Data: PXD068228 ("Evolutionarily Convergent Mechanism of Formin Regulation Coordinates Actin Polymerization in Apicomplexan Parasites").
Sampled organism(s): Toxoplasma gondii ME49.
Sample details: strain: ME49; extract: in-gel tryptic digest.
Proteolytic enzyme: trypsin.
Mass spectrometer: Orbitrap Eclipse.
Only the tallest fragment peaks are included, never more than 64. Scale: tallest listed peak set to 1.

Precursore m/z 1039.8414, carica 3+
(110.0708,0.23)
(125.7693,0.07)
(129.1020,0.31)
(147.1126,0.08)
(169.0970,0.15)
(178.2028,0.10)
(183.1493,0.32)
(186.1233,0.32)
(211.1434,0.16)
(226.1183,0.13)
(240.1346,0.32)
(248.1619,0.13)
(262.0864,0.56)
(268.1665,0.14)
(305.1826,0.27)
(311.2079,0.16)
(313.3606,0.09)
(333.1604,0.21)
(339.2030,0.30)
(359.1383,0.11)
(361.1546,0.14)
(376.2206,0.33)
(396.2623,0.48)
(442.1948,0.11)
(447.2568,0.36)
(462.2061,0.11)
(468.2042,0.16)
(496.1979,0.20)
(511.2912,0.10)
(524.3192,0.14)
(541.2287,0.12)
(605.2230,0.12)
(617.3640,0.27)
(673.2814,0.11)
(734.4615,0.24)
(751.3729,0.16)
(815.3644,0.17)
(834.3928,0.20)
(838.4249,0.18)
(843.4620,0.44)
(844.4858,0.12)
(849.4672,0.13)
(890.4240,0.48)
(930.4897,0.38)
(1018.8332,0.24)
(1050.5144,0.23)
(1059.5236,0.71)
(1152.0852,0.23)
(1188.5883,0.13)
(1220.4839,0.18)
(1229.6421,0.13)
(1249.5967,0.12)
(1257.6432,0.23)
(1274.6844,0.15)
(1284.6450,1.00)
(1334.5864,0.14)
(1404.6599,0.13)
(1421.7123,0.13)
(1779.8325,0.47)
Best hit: GGM[Oxidation]VEDPIGKPAAVPTC[Carbamidomethyl]HPQESPEGIAAGTK
How sure: 0.99
Not ruled out: none
Mods: oxidation on M3 and carbamidomethylation on C17
Mass error: +3.7 ppm
Share of listed intensity explained: 76%
Bond coverage: 16 of 30
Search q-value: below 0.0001
Protein: SAG-related sequence SRS44 (SRS44, S8EZL1)
Protein positions: 359-389
Organism: Toxoplasma gondii
Neutral mass: 3116.502 Da
Stretches of unproven order: G1-M3, E5-D6, P7-I8, G9-V14, P15-C17, P19-Q20, P23-E24, G25-I26
Assignments: 147.1126 -> y1+ +K; 248.1619 -> y2+ +T; 305.1826 -> y3+ +G; 376.2206 -> y4+ +A; 447.2568 -> y5+ +A; 617.3640 -> y7+ +GI; 843.4620 -> y9+ +PE; 930.4897 -> y10+ +S; 1059.5236 -> y11+ +E; 1284.6450 -> y13+ +PQ; 1421.7123 -> y14+ +H; 1779.8325 -> y17+ +PTC[Carbamidomethyl]; 890.4240 -> y17++; 1152.0852 -> y23++; 262.0864 -> b3+ +GGM[Oxidation]; 361.1546 -> b4+ +V; 605.2230 -> b6+ +ED; 815.3644 -> b8+ +PI; 129.1020 -> y1-H2O+; 1404.6599 -> y14-NH3+; 1050.5144 -> y21-H2O++; 541.2287 -> b6-CH4SO+; 1274.6844 -> b14-CH4SO+; 333.1604 -> a4+; 169.0970 -> internal PA; 183.1493 -> internal PI-CO; 186.1233 -> internal GK; 211.1434 -> internal PI; 226.1183 -> internal PQ; 240.1346 -> internal PAA; 268.1665 -> internal PIG; 339.2030 -> internal PAAV; 359.1383 -> internal PTC[Carbamidomethyl]; 396.2623 -> internal PIGK; 442.1948 -> internal PQES; 496.1979 -> internal PTC[Carbamidomethyl]H; 110.0708 -> H immonium